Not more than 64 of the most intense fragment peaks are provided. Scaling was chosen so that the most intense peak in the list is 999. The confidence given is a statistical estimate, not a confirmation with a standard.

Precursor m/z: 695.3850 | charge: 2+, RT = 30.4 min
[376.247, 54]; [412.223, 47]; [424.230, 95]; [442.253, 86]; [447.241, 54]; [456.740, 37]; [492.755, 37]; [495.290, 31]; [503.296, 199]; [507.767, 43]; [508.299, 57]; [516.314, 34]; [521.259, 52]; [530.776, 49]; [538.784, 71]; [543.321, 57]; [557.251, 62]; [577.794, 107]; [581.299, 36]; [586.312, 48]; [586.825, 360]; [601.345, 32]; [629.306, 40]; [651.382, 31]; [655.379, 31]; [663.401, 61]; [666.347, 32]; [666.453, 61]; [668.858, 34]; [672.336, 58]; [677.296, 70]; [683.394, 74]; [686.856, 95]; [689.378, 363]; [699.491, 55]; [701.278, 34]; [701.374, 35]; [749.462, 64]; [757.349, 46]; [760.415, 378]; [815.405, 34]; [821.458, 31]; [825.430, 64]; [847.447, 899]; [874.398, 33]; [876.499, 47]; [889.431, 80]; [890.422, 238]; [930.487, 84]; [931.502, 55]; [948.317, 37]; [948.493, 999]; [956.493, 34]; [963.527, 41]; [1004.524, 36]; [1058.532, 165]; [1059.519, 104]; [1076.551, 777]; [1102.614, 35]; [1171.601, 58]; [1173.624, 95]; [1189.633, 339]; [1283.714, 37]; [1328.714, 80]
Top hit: SILQTSAWQSLR [secure]
Modified residues: none; Molecular formula: C61H100N18O19; Precursor mass error: +10.2 ppm; Matched intensity: 63%; Cleavages seen: 7 of 11; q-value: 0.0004; Residues whose order the peaks leave open: S1-I2, Q9-R12
What each peak is:
503.296 → y4
689.378 → y5
760.415 → y6
847.447 → y7
424.230 → y7^2
948.493 → y8
1076.551 → y9
538.784 → y9^2
1189.633 → y10
543.321 → b5
701.374 → b7
672.336 → y5-NH3
930.487 → y8-H2O
1058.532 → y9-H2O
1059.519 → y9-NH3
586.312 → y10-H2O^2
686.856 → precursor-NH3^2

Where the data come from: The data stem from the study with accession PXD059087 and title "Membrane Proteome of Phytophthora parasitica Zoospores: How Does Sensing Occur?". The specimen is from Phytophthora nicotianae. Conditions of this sample: material: zoospore flagella membrane fraction; time: zoospore stage; medium: V8 liquid medium, then 2% water agar for 7 days, zoospores released in water; extract: membrane-enriched (Mem-PER), SDS-PAGE gel band in-gel tryptic digest. The enzyme used for digestion was trypsin. The spectra were recorded on timsTOF Pro.